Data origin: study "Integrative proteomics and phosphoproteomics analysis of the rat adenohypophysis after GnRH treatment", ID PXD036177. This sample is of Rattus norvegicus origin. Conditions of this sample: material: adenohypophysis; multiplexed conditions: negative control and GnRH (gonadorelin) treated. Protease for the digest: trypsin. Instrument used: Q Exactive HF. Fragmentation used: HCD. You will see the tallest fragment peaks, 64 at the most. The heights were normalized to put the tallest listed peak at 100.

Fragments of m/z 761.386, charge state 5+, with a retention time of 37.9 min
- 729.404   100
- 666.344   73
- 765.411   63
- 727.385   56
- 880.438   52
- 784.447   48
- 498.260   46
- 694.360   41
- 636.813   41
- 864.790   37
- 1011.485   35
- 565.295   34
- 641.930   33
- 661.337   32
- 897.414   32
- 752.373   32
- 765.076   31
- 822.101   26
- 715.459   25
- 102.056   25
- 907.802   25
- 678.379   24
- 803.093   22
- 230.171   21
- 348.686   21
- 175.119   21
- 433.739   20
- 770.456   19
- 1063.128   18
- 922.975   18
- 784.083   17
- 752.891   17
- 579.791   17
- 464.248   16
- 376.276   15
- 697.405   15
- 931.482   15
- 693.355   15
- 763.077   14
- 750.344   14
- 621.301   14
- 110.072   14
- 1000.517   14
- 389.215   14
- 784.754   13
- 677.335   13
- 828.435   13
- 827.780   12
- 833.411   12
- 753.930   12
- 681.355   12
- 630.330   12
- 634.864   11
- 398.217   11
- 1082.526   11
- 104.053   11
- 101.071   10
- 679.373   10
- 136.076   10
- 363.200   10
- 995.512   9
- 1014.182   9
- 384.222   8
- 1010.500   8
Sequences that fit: {"[TMT6plex]-TERPVNSAALSPNYDHVVLGGGQEAMDVTTTSTR": 0.98}
Modified residues: a TMT 6/10/11-plex tag on the N-terminus | Formula: C157[13C]4H261N46[15N]O57S | Theoretical neutral mass: 3801.8795 Da | Explained intensity: 51% | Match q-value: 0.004 | Protein match: Eukaryotic translation initiation factor 3 subunit I (Eif3i, B0BNA7) | Residues: 228-261 | Precursor neutral mass: 3801.894 Da
Annotated peaks: 175.119 -> y1+, 363.200 -> y3+, 464.248 -> y4+, 565.295 -> y5+, 666.344 -> y6+, 765.411 -> y7+, 880.438 -> y8+, 1011.485 -> y9+, 1082.526 -> y10+, 634.864 -> b10++, 678.379 -> b11++, 922.975 -> b15++, 661.337 -> b16+++, 694.360 -> b17+++, 727.385 -> b18+++, 765.076 -> b19+++, 784.083 -> b20+++, 803.093 -> b21+++, 822.101 -> b22+++, 864.790 -> b23+++, 907.802 -> b24+++, 931.482 -> b25+++, 101.071 -> immonium Q, 102.056 -> immonium E, 104.053 -> immonium M, 110.072 -> immonium H, 136.076 -> immonium Y, 230.171 -> intact tag